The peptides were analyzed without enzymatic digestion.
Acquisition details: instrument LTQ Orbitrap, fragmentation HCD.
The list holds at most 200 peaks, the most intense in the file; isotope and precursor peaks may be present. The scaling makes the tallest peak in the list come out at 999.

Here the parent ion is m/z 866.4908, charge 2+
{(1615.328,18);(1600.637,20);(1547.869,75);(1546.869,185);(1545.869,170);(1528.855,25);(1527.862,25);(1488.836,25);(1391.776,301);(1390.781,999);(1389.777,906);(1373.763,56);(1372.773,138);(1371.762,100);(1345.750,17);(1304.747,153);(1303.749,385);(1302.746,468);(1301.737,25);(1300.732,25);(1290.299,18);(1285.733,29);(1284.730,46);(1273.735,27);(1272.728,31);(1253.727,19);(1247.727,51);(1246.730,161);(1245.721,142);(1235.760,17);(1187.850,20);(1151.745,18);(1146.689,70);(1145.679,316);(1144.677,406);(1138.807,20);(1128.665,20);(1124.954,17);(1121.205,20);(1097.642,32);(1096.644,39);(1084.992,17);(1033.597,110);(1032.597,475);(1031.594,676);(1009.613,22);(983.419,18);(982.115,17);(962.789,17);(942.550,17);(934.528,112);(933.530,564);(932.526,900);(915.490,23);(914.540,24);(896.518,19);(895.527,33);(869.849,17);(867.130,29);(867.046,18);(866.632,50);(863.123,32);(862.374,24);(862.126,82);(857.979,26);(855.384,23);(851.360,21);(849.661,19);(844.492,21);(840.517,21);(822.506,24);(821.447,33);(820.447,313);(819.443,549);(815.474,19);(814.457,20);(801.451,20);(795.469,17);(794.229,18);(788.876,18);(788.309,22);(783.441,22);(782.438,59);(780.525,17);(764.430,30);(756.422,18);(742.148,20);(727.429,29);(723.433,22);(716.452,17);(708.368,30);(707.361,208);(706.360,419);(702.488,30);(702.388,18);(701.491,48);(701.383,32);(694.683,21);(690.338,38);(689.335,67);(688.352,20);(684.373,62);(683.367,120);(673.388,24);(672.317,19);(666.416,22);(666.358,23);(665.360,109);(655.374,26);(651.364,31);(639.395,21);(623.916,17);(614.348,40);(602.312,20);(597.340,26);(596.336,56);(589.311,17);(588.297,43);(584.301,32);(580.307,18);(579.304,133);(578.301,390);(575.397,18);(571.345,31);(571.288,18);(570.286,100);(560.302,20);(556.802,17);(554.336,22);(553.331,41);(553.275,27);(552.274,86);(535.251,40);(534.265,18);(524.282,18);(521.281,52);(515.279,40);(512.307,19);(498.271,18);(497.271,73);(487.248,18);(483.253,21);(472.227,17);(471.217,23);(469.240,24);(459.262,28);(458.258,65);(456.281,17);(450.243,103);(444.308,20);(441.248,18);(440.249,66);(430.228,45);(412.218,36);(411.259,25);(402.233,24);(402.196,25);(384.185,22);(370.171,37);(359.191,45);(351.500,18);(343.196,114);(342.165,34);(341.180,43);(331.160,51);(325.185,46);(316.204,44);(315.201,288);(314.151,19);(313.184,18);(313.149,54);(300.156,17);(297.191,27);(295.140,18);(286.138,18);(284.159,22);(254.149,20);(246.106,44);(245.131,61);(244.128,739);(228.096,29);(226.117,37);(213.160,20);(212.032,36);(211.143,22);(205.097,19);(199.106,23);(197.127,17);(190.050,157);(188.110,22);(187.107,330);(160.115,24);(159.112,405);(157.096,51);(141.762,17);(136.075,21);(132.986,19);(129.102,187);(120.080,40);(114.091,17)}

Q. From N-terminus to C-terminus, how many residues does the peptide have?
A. It contains 18 residues.

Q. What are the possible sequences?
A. SVGVSGTLVLLQGARGFA
Certainty: 99%
Close rivals: none found

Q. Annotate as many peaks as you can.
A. y4 (450.24); y5 (521.28); y6 (578.30); y7 (706.36); y8 (819.44); y9 (932.53); y10 (1031.59); y11 (1144.68); y12 (1245.72); y13 (1302.75); y14 (1389.78); y15 (1488.84); y16 (1545.87); b2 (187.11); b3 (244.13); b4 (343.20); b5 (430.23); b6 (487.25); b7 (588.30); b8 (701.38); y7-NH3 (689.34); y9-NH3^2 (458.26); y13-H2O (1284.73); y14-H2O (1371.76); y16-H2O (1527.86); y16-H2O^2 (764.43); y17-NH3^2 (814.46); b3-H2O (226.12); b4-H2O (325.19); b5-H2O (412.22); b6-H2O (469.24); b7-H2O (570.29); b8-H2O (683.37); b9-H2O (782.44); b10-H2O (895.53); a2 (159.11); a4 (315.20); a5 (402.23); a7 (560.30); a8 (673.39); parent-NH3^2 (857.98); internal-VG-CO (129.10); internal-VG (157.10); internal-GF (205.10); internal-LV (213.16); internal-SGT-H2O (228.10); internal-SGT (246.11); internal-SGTL (359.19); immonium F (120.08); a2 13C (160.12); b2 13C (188.11); b3 13C (245.13); a4 13C (316.20); b7-H2O 13C (571.29); y6 13C (579.30); y6 13C2 (580.31); b8-H2O 13C (684.37); y7-NH3 13C (690.34); b8 13C (702.39); y7 13C (707.36); y7 13C2 (708.37); b9-H2O 13C (783.44); y8 13C (820.45); y8 13C2 (821.45); b10-H2O 13C (896.52); y9 13C (933.53); y9 13C2 (934.53); y10 13C (1032.60); y10 13C2 (1033.60); y11 13C (1145.68); y11 13C2 (1146.69); y12 13C (1246.73); y12 13C2 (1247.73); y13-H2O 13C (1285.73); y13 13C (1303.75); y13 13C2 (1304.75); y14-H2O 13C (1372.77); y14-H2O 13C2 (1373.76); y14 13C (1390.78); y14 13C2 (1391.78); y16-H2O 13C (1528.86); y16 13C (1546.87); y16 13C2 (1547.87)

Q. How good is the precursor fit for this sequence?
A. The error is -0.5 ppm relative to the theoretical m/z of 866.4912.